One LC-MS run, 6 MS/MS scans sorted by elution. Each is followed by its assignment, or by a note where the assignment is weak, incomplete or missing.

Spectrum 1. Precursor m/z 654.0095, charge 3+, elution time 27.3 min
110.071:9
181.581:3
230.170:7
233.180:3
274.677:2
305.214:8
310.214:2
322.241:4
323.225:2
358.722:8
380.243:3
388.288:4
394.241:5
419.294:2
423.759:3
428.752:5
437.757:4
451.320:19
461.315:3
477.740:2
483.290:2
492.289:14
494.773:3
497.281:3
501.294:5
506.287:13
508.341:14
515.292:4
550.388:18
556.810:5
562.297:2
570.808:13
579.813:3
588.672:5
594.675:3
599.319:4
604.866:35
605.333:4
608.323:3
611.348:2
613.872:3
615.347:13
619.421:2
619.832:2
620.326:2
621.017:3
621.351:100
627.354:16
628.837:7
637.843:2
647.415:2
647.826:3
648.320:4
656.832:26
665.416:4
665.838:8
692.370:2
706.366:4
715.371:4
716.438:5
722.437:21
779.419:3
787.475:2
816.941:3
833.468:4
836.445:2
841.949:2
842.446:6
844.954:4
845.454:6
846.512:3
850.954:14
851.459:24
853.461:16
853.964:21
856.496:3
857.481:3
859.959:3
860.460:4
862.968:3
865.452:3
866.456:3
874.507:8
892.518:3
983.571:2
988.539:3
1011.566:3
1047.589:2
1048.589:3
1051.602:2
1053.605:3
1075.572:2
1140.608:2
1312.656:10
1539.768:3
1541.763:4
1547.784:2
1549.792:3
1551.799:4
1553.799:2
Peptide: [TMTpro]-RSVS[Phospho]ASHEGDVK[TMTpro]
Chance of being right: 98%
Chemical formula: C67[13C]14H137N20[15N]4O29P; Bonds covered: 9 of 11; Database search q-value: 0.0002; Species: Mus musculus; Precursor neutral mass: 1959.007 Da; Order not shown by the fragments: S4-A5, H7-E8
Identified fragments: 110.071 -> immonium H | 274.677 -> b2 2+ | 305.214 -> whole tag | 358.722 -> b4-H3PO4 2+ | 394.241 -> b5-H3PO4 2+ | 437.757 -> b6-H3PO4 2+ | 451.320 -> y1 | 461.315 -> b1 | 477.740 -> b6-H2O 2+ | 494.773 -> y6 2+ | 506.287 -> b7-H3PO4 2+ | 550.388 -> y2 | 570.808 -> b8-H3PO4 2+ | 599.319 -> b9-H3PO4 2+ | 608.323 -> y9-H3PO4 2+ | 619.421 -> a3 | 621.351 -> prec-H3PO4 3+ | 647.415 -> b3 | 656.832 -> b10-H3PO4 2+ | 665.416 -> y3 | 706.366 -> b11-H3PO4 2+ | 716.438 -> b4-H3PO4 | 722.437 -> y4 | 787.475 -> b5-H3PO4 | 833.468 -> y5-H2O | 874.507 -> b6-H3PO4 | 988.539 -> y6 | 1011.566 -> b7-H3PO4 | 1075.572 -> y7 | 1140.608 -> b8-H3PO4 | 1312.656 -> b10-H3PO4

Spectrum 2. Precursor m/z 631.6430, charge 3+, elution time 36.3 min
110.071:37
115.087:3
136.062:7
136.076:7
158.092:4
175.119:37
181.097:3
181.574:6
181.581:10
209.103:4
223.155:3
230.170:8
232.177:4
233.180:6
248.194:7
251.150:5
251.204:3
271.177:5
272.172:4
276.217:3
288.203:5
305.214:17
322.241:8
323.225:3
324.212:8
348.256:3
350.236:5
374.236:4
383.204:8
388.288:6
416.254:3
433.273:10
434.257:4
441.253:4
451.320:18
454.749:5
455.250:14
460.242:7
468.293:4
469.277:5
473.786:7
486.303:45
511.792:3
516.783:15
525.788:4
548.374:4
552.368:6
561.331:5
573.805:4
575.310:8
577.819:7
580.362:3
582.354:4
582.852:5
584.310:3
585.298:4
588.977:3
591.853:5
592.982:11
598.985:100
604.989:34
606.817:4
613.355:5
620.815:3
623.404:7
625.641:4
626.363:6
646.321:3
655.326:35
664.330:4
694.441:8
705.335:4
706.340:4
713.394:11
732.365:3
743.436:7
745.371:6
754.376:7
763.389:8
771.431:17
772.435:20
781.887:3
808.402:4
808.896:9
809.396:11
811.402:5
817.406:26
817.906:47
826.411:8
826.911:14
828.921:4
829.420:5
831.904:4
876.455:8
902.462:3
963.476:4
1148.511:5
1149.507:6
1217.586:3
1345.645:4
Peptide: [TMTpro]-QQSDRYSAS[Phospho]PTLR
Chance of being right: 99%
Chemical formula: C70[13C]7H127N22[15N]2O29P; Bonds covered: 8 of 12; Species: Mus musculus; Precursor neutral mass: 1891.907 Da; Order not shown by the fragments: S3-D4, R5-S7, P10-T11
Identified fragments: 136.076 -> immonium Y | 158.092 -> y1-NH3 | 175.119 -> y1 | 271.177 -> y2-NH3 | 288.203 -> y2 | 305.214 -> whole tag | 433.273 -> b1 | 468.293 -> y4-H2O | 469.277 -> y4-NH3 | 486.303 -> y4 | 516.783 -> y9-H3PO4 2+ | 561.331 -> b2 | 585.298 -> b7 2+ | 598.985 -> prec-H3PO4 3+ | 620.815 -> b8 2+ | 625.641 -> prec-H2O 3+ | 626.363 -> y6-H3PO4 | 655.326 -> b9-H3PO4 2+ | 713.394 -> y7-H3PO4 | 754.376 -> b11-H3PO4 2+ | 763.389 -> b4 | 876.455 -> y8-H3PO4 | 902.462 -> b5-NH3

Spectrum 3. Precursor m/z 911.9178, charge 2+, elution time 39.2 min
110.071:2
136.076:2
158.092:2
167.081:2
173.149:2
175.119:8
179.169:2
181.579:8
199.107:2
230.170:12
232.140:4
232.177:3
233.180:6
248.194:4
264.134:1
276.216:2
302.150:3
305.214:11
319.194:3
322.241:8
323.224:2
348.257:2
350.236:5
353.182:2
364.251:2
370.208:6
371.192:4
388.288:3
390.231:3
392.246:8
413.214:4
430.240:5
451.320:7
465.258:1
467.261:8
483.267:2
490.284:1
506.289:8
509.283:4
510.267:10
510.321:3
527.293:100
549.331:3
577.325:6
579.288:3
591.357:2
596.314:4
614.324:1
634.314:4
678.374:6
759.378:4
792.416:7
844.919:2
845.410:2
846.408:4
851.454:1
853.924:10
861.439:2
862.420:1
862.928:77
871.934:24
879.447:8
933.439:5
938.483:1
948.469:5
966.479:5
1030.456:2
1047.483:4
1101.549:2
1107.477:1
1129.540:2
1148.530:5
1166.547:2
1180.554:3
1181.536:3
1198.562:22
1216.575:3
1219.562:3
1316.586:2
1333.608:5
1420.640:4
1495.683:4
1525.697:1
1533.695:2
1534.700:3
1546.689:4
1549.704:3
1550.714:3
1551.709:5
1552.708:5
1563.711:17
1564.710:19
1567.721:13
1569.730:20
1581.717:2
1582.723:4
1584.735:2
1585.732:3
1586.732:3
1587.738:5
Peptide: [TMTpro]-SNATNSSYS[Phospho]PPTGR
Chance of being right: 99%
Chemical formula: C66[13C]7H117N20[15N]2O30P; Bonds covered: 12 of 13; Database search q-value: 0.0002; Species: Mus musculus; Precursor neutral mass: 1821.821 Da; Order not shown by the fragments: P11-T12
Identified fragments: 136.076 -> immonium Y | 158.092 -> y1-NH3 | 175.119 -> y1 | 199.107 -> internal PT | 232.140 -> y2 | 305.214 -> whole tag | 353.182 -> internal PPTG | 364.251 -> a1 | 392.246 -> b1 | 413.214 -> y4-NH3 | 430.240 -> y4 | 506.289 -> b2 | 509.283 -> y5-H2O | 510.267 -> y5-NH3 | 527.293 -> y5 | 549.331 -> a3 | 577.325 -> b3 | 596.314 -> y6-H3PO4 | 678.374 -> b4 | 759.378 -> y7-H3PO4 | 792.416 -> b5 | 846.408 -> y8-H3PO4 | 851.454 -> a6 | 861.439 -> b6-H2O | 862.420 -> b6-NH3 | 862.928 -> prec-H3PO4 2+ | 879.447 -> b6 | 933.439 -> y9-H3PO4 | 938.483 -> a7 | 948.469 -> b7-H2O | 966.479 -> b7 | 1047.483 -> y10-H3PO4 | 1101.549 -> a8 | 1129.540 -> b8 | 1148.530 -> y11-H3PO4 | 1198.562 -> b9-H3PO4 | 1219.562 -> y12-H3PO4 | 1333.608 -> y13-H3PO4

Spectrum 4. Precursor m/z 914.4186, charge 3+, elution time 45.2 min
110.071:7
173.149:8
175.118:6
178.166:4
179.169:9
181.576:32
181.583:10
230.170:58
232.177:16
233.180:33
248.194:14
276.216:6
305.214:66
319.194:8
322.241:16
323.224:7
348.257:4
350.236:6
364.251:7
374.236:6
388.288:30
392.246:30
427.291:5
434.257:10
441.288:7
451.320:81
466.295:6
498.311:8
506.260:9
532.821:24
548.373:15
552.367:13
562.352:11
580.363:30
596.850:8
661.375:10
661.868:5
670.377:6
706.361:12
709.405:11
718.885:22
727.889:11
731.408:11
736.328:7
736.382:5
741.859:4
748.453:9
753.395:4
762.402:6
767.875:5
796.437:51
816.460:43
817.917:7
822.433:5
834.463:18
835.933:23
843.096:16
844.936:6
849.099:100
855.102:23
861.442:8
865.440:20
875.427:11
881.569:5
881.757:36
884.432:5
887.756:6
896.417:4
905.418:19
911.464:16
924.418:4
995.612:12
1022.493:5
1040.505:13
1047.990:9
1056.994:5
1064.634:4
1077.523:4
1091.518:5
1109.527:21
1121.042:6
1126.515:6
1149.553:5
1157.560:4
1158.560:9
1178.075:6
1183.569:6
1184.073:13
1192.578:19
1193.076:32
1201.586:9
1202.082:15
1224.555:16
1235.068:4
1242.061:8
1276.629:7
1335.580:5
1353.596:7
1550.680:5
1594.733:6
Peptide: [TMTpro]-SGK[TMTpro]NS[Phospho]QEDS[Phospho]EDSEEK[TMTpro]
Chance of being right: 99%
Chemical formula: C87[13C]21H178N22[15N]6O49P2; Bonds covered: 10 of 14; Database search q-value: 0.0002; Species: Mus musculus; Precursor neutral mass: 2740.234 Da; Order not shown by the fragments: G2-K3, S5-D8
Identified fragments: 305.214 -> whole tag | 364.251 -> a1 | 392.246 -> b1 | 441.288 -> b3 2+ | 451.320 -> y1 | 498.311 -> b4 2+ | 532.821 -> b5-H3PO4 2+ | 562.352 -> y2-H2O | 580.363 -> y2 | 596.850 -> b6-H3PO4 2+ | 661.375 -> b7-H3PO4 2+ | 709.405 -> y3 | 718.885 -> b8-H3PO4 2+ | 767.875 -> b8 2+ | 796.437 -> y4 | 881.569 -> b3 | 881.757 -> prec-H3PO4 3+ | 911.464 -> y5 | 924.418 -> b11-H3PO4 2+ | 995.612 -> b4 | 1022.493 -> y6-H2O | 1040.505 -> y6 | 1064.634 -> b5-H3PO4 | 1109.527 -> y7-H3PO4 | 1126.515 -> y14-H3PO4 2+ | 1224.555 -> y8-H3PO4 | 1353.596 -> y9-H3PO4

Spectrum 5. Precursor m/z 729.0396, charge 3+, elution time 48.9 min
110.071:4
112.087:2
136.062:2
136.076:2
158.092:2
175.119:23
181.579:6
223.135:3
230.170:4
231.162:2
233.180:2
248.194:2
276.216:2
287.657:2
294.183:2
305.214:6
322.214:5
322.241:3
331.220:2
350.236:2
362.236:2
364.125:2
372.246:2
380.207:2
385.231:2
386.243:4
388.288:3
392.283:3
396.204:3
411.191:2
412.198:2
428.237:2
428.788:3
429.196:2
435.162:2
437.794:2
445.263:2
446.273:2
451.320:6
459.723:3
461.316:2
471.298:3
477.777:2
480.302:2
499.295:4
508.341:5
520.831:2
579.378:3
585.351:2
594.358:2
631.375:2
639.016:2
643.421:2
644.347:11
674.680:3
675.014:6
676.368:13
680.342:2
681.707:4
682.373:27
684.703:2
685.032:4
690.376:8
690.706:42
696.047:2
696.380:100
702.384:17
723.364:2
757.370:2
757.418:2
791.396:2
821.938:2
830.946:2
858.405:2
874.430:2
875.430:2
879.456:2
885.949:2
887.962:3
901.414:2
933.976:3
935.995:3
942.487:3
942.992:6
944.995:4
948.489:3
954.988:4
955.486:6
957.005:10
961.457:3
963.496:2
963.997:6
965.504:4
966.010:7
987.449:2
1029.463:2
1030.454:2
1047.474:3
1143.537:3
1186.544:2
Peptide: [TMTpro]-RLS[Phospho]QIGVENTEENRR
Chance of being right: 99%
Chemical formula: C80[13C]7H151N28[15N]2O33P; Bonds covered: 7 of 14; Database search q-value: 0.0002; Species: Mus musculus; Precursor neutral mass: 2184.097 Da; Order not shown by the fragments: L2-V7, N9-E11
Identified fragments: 112.087 -> immonium R-NH3 | 158.092 -> y1-NH3 | 175.119 -> y1 | 223.135 -> y3 2+ | 231.162 -> b1 2+ | 287.657 -> y4 2+ | 305.214 -> whole tag | 322.214 -> b3-H3PO4 2+ | 331.220 -> y2 | 386.243 -> b4-H3PO4 2+ | 428.237 -> y3-NH3 | 445.263 -> y3 | 459.723 -> y7 2+ | 461.316 -> b1 | 471.298 -> b6-H3PO4 2+ | 520.831 -> b7-H3PO4 2+ | 585.351 -> b8-H3PO4 2+ | 643.421 -> b3-H3PO4 | 696.380 -> prec-H3PO4 3+ | 723.364 -> prec-NH3 3+ | 757.370 -> y13-H3PO4 2+ | 757.418 -> b11-H3PO4 2+ | 821.938 -> b12-H3PO4 2+ | 901.414 -> y7-NH3 | 957.005 -> b14-H3PO4 2+ | 1029.463 -> y8-H2O | 1030.454 -> y8-NH3 | 1047.474 -> y8 | 1186.544 -> y10-NH3

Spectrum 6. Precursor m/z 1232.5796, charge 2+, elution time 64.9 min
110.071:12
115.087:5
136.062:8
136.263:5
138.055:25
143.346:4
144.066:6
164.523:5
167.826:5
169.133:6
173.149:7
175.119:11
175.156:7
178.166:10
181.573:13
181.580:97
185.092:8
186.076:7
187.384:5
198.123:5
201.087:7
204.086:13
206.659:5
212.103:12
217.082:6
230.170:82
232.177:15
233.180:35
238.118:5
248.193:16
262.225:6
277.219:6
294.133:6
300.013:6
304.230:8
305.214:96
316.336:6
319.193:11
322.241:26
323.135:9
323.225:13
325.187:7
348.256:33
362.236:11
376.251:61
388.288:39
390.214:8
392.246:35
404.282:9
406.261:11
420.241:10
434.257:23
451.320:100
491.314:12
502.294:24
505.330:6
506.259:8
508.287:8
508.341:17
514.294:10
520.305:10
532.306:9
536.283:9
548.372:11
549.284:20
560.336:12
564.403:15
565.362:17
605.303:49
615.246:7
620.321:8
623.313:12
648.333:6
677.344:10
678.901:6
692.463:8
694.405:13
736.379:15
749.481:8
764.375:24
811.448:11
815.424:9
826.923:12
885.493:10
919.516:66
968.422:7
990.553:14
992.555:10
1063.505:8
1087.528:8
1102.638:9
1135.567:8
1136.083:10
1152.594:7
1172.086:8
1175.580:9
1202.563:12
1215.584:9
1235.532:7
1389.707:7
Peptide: [TMTpro]-AC[Carbamidomethyl]S[Phospho]PSLC[Carbamidomethyl]DQAAPQENK[TMTpro]
Chance of being right: 55%
Runners-up: [TMTpro]-AC[Carbamidomethyl]SPS[Phospho]LC[Carbamidomethyl]DQAAPQENK[TMTpro] (40%)
The peaks do not settle the modification site.
Species: Mus musculus; Precursor neutral mass: 2463.145 Da
Identified fragments (best match): 305.214 -> whole tag | 348.256 -> a1 | 376.251 -> b1 | 451.320 -> y1 | 508.287 -> a2 | 536.283 -> b2 | 565.362 -> y2 | 605.303 -> b3-H3PO4 | 694.405 -> y3 | 919.516 -> y5 | 990.553 -> y6

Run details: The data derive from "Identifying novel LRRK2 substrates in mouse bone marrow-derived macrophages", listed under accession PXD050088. The sample was obtained from Mus musculus. Cells lysed in urea buffer, reduced, alkylated, digested with LysC and trypsin, TMTpro 16-plex labelled and pooled. Phosphopeptides enriched by sequential metal oxide affinity chromatography (SMOAC), basic reversed-phase fractionated, analysed on an Orbitrap Eclipse with HCD MS2 or SPS MS3. Proteolysis: trypsin. Fragmentation: HCD; instrument: Orbitrap Eclipse.